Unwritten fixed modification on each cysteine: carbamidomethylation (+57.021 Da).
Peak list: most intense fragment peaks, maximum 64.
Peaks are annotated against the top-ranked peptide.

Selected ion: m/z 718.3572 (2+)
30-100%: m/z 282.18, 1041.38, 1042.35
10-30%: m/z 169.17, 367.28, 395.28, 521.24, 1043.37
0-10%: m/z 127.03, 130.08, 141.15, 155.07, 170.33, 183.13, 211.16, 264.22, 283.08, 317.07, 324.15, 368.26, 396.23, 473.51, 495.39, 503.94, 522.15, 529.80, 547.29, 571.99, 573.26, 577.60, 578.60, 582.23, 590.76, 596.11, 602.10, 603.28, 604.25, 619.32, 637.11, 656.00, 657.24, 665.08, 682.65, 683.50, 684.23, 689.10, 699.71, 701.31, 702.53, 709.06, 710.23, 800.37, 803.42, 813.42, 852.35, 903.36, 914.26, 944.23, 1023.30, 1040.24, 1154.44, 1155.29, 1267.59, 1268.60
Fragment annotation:
* 684.23 = y5
* 813.42 = y6
* 944.23 = y7
* 1041.38 = y8
* 521.24 = y8(2+)
* 1154.44 = y9
* 169.17 = b2
* 282.18 = b3
* 395.28 = b4
* 1023.30 = y8-18
* 264.22 = b3-18
* 141.15 = a2
* 367.28 = a4
* 396.23 = b4 M+1
* 1042.35 = y8 M+1
* 1155.29 = y9 M+1
Possible peptides: {"APLIPMEHCTTR(+10)": "confident"}
PTMs: a heavy SILAC label on R12
Formula: C54[13C]6H100N14[15N]4O18S2
Monoisotopic mass: 1434.6987 Da
Bonds covered: 6 of 11
Order not fixed by the main ion series: A1-P2, H8-R12

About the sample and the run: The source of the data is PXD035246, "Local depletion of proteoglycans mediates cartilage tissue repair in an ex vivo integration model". The sample under study is from Sus scrofa domesticus. Sample details: material: articular cartilage explant; medium: SILAC DMEM with 10% dialyzed FBS, heavy arginine and lysine. Enzymatic digestion was performed using trypsin. Precursors were fragmented using HCD; instrument: Orbitrap Fusion Lumos. Fragment m/z values are accurate only to about 0.5.